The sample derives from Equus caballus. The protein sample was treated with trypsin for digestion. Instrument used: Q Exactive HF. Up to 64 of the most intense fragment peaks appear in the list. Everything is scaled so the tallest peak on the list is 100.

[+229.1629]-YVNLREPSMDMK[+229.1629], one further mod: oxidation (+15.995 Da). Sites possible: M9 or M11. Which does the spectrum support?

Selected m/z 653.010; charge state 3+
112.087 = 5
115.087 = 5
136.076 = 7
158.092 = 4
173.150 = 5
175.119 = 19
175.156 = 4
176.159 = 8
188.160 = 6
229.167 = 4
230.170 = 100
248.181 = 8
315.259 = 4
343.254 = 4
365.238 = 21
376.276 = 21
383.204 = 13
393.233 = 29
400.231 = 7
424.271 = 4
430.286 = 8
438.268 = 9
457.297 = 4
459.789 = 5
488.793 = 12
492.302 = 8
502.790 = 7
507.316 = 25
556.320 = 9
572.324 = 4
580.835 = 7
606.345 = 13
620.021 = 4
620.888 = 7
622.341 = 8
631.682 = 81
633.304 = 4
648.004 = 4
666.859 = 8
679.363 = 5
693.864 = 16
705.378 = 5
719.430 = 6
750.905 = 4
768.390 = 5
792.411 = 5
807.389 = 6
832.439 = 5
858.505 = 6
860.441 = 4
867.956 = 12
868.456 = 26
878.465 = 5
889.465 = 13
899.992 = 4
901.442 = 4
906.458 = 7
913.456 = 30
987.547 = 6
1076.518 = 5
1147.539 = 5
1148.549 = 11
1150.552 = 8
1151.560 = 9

For y2 at 507.316 and y3 at 622.341, M9 gives a match and placement on M11 gives none. The modification is assigned to M9: [+229.1629]-YVNLREPSM[+15.9949]DMK[+229.1629].

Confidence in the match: high, 99%
Peak identities: y1 +K[+229.1629] at 376.276, y2 +M at 507.316, y3 +D at 622.341, b1 +[+229.1629]-Y at 393.233, b2 +V at 492.302, b3 +N at 606.345, b4 +L at 719.430, b5++ +R at 438.268, b6++ +E at 502.790, y4-CH4SO at 705.378, y5-CH4SO at 792.411, y6-CH4SO at 889.465, b5-NH3 at 858.505, b6-NH3 at 987.547, a1 at 365.238, precursor-CH4SO+++ at 631.682, int(REP) at 383.204, imm. R-NH3 at 112.087, imm. Y at 136.076, tag ion at 230.170